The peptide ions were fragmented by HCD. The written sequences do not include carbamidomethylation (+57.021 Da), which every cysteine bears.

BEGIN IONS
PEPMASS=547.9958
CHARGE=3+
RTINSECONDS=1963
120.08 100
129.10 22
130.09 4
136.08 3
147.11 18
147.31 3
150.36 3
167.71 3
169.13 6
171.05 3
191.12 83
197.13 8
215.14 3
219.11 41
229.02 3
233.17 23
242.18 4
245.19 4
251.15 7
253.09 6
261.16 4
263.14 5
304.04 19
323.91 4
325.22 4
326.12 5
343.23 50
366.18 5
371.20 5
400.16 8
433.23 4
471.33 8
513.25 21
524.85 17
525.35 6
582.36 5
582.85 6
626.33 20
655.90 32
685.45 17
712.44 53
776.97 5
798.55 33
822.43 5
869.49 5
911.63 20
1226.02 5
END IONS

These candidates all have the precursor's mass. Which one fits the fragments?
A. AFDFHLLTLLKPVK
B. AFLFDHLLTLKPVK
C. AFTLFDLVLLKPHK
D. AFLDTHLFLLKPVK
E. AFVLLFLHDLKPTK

Choice B, AFLFDHLLTLKPVK. b and y ions that find a matching peak: 8 for A, 12 for B, 4 for C, 6 for D and 3 for E.

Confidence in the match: 99%
Marked peaks:
  147.11 y1
  343.23 y3
  471.33 y4
  685.45 y6
  798.55 y7
  911.63 y8
  524.85 y9^2
  582.36 y10^2
  655.90 y11^2
  712.44 y12^2
  219.11 b2
  366.18 b6^2
  129.10 y1-H2O
  130.09 y1-NH3
  776.97 y13-H2O^2
  191.12 a2
  169.13 int(PV-CO)
  197.13 int(PV)
  215.14 int(LT)
  233.17 int(FL-CO)
  242.18 int(LK)
  251.15 int(HL)
  253.09 int(DH)
  261.16 int(FL)
  400.16 int(FDH)
  513.25 int(LFDH)
  120.08 immonium F